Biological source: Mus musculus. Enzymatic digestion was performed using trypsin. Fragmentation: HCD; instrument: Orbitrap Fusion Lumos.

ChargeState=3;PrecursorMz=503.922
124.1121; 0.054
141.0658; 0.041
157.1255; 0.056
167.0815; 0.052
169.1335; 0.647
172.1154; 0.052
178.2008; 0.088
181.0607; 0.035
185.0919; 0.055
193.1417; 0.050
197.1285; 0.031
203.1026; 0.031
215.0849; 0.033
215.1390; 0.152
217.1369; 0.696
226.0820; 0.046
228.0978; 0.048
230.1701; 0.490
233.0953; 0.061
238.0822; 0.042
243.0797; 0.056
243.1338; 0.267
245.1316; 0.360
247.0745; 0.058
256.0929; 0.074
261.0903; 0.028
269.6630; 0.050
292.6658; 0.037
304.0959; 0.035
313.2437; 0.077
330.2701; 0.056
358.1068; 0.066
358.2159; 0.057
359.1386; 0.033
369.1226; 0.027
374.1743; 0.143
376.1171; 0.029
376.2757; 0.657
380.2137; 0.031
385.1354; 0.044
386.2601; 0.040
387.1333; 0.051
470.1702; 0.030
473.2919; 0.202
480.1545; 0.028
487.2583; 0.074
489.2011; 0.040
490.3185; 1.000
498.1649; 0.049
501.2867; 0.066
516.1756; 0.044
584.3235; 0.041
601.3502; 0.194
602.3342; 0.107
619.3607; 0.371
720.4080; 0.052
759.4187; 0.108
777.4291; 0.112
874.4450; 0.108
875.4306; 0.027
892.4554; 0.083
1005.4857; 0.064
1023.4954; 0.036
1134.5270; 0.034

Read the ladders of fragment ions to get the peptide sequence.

In neutral form, the 3+ precursor at m/z 503.922 has a mass of 1508.744 Da.

y ladder from the C-terminus, baseline water + proton = 19.018:
y1 376.2757: +357.2579 = K(+229.16)
y2 490.3185: +114.0428 = N
y3 619.3607: +129.0422 = E
y4 720.4080: +101.0473 = T
y5 777.4291: +57.0211 = G
y6 892.4554: +115.0263 = D
y7 1023.4954: +131.0400 = M
From: last y ion; to: whole peptide (MH+); difference: 486.26 = a gap (residues unknown)

Series: b; read from: N-terminus; start: a proton (1.007):
b2 245.1316: +244.1243 = maybe F + P, or L/I + M; order not shown
b3 358.2159: +113.0843 = L/I
b4 487.2583: +129.0424 = E

These steps get as far as {244.1243}LEMDGTENK[TMT6plex], leaving the gaps open. Any L could be I.

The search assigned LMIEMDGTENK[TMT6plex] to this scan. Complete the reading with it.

- LM: calculated 244.125, observed 244.1243
Whole peptide: calculated 1508.742 Da, measured 1508.744.

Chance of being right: 99%
Matched peaks:
mz,ion
215.1390,int(IE-CO)
217.1369,a2+
230.1701,tag ion
233.0953,int(EM-CO)
243.0797,int(EM-H2O)
243.1338,int(IE)
245.1316,b2+
247.0745,int(MD)
261.0903,int(EM)
304.0959,int(MDG)
358.1068,int(EMD-H2O)
358.2159,b3+
374.1743,int(MIE)
376.1171,int(EMD)
376.2757,y1+
380.2137,y5-H2O++
473.2919,y2-NH3+
487.2583,b4+
489.2011,int(IEMD)
490.3185,y2+
601.3502,y3-H2O+
602.3342,y3-NH3+
619.3607,y3+
720.4080,y4+
759.4187,y5-H2O+
777.4291,y5+
874.4450,y6-H2O+
875.4306,y6-NH3+
892.4554,y6+
1005.4857,y7-H2O+
1023.4954,y7+
1134.5270,y8-H2O+